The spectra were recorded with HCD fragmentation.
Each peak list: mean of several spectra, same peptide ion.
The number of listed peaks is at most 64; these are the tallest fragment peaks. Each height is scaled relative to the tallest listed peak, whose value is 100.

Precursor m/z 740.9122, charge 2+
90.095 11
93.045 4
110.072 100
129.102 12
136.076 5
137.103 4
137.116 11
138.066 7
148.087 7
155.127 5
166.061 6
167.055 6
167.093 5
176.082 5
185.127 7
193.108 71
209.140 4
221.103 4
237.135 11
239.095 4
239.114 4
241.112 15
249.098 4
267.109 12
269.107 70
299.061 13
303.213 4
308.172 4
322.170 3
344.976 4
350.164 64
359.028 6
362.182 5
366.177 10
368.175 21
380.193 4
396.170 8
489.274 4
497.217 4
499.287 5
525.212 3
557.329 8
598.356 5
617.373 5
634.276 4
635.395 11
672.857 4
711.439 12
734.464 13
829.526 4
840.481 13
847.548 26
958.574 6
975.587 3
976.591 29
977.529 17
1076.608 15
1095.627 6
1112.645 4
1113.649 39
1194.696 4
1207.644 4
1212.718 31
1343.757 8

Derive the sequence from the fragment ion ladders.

The 2+ precursor ion, m/z 740.9122, has neutral mass 1479.810 Da.

y-ion series, C-terminus onward, starting at 19.018 (water plus a proton):
y1 155.127: +136.109 = K(+8.01)
y 635.395: +480.268 = a gap of unknown composition
y 734.464: +99.069 = V
y 847.548: +113.084 = L/I
y 976.591: +129.043 = E
y 1113.649: +137.058 = H
y 1212.718: +99.069 = V
y 1343.757: +131.039 = M
Last y -> MH+ (whole peptide): 137.06 = H

b ladder (N-terminus first), start = proton (1.007):
b2 269.107: +268.100 = a mass that would fit H + M
b3 368.175: +99.068 = V
b5 634.276: +266.101 = a mass that would fit E + H

Reading, N- to C-terminus: HMVHELV{480.268}K(+8.01) (unresolved stretches are given as masses). L stands for leucine or isoleucine, which have the same mass.

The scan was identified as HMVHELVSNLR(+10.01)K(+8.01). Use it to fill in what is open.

Gap 480.268 -> SNLR(+10.01) (480.268)
The whole peptide comes to 1479.810 Da, against 1479.810 measured.

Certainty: 99%
Interpreted peaks: imm. H (110.07), b2 (269.11), b3-H2O (350.16), y9 (1113.65), y10 (1212.72), y8 (976.59), y7 (847.55), b3 (368.18), a2 (241.11), y6 (734.46), int HE (267.11), int VH (237.14), y1-H2O (137.12), y5 (635.40), int VHE (366.18), y9++ (557.33), y11 (1343.76), y8-H2O (958.57), y1 (155.13), int HEL-H2O (362.18), int HEL (380.19), b5 (634.28), int MVHE (497.22), int HE-H2O (249.10), int HE-CO (239.11), int VH-CO (209.14)